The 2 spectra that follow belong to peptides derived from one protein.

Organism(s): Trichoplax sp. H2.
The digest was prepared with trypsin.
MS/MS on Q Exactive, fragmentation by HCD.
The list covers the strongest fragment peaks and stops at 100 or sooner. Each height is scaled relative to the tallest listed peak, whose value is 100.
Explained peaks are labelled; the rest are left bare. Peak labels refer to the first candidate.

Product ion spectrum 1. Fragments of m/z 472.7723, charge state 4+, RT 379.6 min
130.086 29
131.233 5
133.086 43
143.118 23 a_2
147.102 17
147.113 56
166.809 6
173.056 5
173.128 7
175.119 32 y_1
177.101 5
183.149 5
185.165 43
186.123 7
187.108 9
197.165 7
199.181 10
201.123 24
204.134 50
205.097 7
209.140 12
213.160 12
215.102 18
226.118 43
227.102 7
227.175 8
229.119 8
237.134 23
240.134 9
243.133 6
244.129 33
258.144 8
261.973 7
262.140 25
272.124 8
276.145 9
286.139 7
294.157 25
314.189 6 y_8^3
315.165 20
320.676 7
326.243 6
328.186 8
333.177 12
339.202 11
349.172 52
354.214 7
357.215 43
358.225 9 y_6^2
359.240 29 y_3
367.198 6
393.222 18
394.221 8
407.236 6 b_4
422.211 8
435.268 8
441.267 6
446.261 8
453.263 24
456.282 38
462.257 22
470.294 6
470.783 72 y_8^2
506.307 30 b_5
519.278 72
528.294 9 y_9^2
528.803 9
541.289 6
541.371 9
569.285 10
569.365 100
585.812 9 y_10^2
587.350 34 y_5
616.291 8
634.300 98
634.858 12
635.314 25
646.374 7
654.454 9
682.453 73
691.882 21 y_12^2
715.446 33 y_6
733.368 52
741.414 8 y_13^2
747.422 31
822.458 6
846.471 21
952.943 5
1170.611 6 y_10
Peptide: LGVHVIVDDPQKLDAIR
Reliability: confident, 99%

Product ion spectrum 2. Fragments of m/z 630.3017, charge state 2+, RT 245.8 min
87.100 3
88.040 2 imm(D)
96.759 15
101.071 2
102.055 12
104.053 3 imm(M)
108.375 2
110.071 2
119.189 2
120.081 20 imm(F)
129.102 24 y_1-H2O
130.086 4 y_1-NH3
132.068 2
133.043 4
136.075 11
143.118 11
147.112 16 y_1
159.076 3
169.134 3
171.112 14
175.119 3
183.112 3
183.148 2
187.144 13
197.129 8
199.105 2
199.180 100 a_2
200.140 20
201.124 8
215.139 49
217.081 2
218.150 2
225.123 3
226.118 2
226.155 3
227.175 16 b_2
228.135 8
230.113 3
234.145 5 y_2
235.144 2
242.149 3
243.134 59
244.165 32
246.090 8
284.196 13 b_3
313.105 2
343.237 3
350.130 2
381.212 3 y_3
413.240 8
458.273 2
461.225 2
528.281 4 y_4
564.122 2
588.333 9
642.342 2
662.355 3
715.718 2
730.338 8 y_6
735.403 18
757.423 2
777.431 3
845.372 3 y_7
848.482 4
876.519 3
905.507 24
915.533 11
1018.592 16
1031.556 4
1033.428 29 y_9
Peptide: LIGMDSDFFSK
Reliability: confident, 99%
Probable second peptide in the scan: IEIGLFGSTVPK (2+), giving b_2 243.134, y_2 244.165, b_4 413.240, y_6 588.333, y_7 735.403, y_8 848.482, y_9 905.507, y_10 1018.592

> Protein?
T-complex protein 1 subunit alpha (TRIADDRAFT_63350, B3S2A0, Trichoplax adhaerens).

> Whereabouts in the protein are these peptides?
LIGMDSDFFSK (163-173), LGVHVIVDDPQKLDAIR (251-267).

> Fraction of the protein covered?
The peptides cover 28 of the 557 residues, i.e. 5%.